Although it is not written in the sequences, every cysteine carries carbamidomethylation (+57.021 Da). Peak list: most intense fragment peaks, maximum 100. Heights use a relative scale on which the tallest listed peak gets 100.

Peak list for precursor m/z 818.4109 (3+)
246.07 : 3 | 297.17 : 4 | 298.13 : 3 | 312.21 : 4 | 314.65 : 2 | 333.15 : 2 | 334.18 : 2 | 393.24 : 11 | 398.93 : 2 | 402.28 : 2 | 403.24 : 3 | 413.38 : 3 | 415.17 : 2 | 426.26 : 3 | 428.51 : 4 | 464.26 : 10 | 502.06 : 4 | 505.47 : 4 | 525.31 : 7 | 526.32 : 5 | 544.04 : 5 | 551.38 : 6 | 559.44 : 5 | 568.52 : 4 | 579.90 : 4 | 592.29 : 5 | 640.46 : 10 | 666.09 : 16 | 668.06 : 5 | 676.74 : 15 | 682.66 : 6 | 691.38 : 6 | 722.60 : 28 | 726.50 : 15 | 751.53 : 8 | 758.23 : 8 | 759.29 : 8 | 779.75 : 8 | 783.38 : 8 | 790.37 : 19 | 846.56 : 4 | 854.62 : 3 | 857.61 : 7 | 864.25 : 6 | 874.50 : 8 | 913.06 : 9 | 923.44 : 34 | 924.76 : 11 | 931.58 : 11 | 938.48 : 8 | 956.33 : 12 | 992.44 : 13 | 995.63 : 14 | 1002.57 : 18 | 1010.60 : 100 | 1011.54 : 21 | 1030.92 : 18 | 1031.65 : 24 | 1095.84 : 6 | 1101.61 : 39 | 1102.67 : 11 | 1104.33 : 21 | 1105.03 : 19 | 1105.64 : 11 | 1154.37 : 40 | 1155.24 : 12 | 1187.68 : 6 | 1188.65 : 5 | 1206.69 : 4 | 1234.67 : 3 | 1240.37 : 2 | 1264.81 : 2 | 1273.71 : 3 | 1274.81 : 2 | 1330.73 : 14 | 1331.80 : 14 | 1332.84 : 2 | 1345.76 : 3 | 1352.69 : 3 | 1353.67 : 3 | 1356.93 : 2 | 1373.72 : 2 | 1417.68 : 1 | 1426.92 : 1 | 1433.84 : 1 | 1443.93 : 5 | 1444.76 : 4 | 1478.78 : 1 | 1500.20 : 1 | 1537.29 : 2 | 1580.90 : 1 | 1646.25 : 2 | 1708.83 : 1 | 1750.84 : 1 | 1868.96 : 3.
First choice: VLVNVDSFGAVGDGISDDTQAFVK, 99%
PTMs: none
Formula: C108H169N27O38
Mass error: -0.5 ppm
Explained intensity: 67%
Bond coverage: 19 of 23
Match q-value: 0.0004
Precursor neutral mass: 2452.211 Da
Order not fixed by the main ion series: V1-V3, D17-T19
Peak assignments: 312.21 b_3, 393.24 y_3, 426.26 b_4, 464.26 y_4, 525.31 b_5, 579.90 b_12++, 592.29 y_5, 640.46 b_6, 666.09 b_14++, 676.74 y_13++, 722.60 b_15++, 726.50 y_14++, 790.37 y_16++ or y_7-H2O, 846.56 a_8, 864.25 y_17++, 874.50 b_8, 923.44 y_8, 931.58 b_9, 992.44 y_9-H2O, 995.63 b_20++, 1002.57 b_10, 1010.60 y_9, 1011.54 y_9 isotope, 1030.92 b_21++, 1101.61 b_11, 1102.67 b_11 isotope, 1104.33 b_22++, 1105.64 y_10-H2O, 1154.37 b_23++, 1273.71 b_13, 1274.81 b_13 isotope, 1330.73 b_14, 1331.80 b_14 isotope, 1352.69 y_13, 1353.67 y_13 isotope, 1443.93 b_15, 1444.76 b_15 isotope

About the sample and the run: Sample origin: Populus tremula x Populus alba. Conditions of this sample: strain: INRA 717-1B4; material: leaf; extract: chitin bead affinity pull-down, SDS-PAGE gel slice in-gel tryptic digest. Cleavage enzyme: trypsin. Instrument for these spectra: LTQ Orbitrap Velos. MS2 resolution: low (0.5 m/z tolerance).